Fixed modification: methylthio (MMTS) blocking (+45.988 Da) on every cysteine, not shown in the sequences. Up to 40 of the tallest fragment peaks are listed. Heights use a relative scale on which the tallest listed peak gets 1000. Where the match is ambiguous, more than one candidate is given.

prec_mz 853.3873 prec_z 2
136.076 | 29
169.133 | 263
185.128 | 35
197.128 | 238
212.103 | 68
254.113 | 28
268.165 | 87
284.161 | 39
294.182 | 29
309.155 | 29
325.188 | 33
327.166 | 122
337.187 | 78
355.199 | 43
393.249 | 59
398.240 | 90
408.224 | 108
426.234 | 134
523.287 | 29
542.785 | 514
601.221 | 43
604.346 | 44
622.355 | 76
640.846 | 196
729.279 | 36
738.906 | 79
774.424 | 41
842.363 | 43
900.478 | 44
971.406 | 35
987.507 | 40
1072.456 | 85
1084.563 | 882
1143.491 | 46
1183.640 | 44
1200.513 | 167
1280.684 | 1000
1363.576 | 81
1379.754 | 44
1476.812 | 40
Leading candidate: LASAYGATELQGYCGR
Confidence: good, 90%
PTMs: only the fixed ones
Calculated monoisotopic mass: 1704.7600 Da
Precursor mass error: +0.0 ppm
Explained intensity: 12%
Bond coverage: 9 of 15
Measured neutral mass: 1704.760 Da
Assigned peaks: imm. Y at 136.076 | b2 at 185.128 | b4-H2O at 325.188 | y5 at 601.221 | y6 at 729.279 | y7 at 842.363 | y8 at 971.406 | y9 at 1072.456 | y10 at 1143.491 | y11 at 1200.513 | y12 at 1363.576
Likely interfering peptide: ASAPVPVPSGPSEELLR, charge 2, m/z 853.46; its peaks: b4 at 327.166 | b5 at 426.234 | b6 at 523.287 | b7 at 622.355 | y8 at 900.478 | y9 at 987.507 | y10 at 1084.563 | y12 at 1280.684 | y13 at 1379.754 | y14 at 1476.812

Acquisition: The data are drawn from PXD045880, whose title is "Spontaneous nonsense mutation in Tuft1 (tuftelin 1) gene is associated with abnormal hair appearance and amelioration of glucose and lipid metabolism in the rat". Derived from Rattus norvegicus. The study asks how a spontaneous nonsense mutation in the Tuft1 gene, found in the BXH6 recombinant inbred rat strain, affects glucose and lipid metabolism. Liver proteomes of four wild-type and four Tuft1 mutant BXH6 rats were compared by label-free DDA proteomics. Sample details: strain: BXH6 recombinant inbred; material: liver; genotype: Tuft1 nonsense mutant. Digest: trypsin. Tandem mass spectra were obtained on Orbitrap Exploris 480 by means of HCD fragmentation.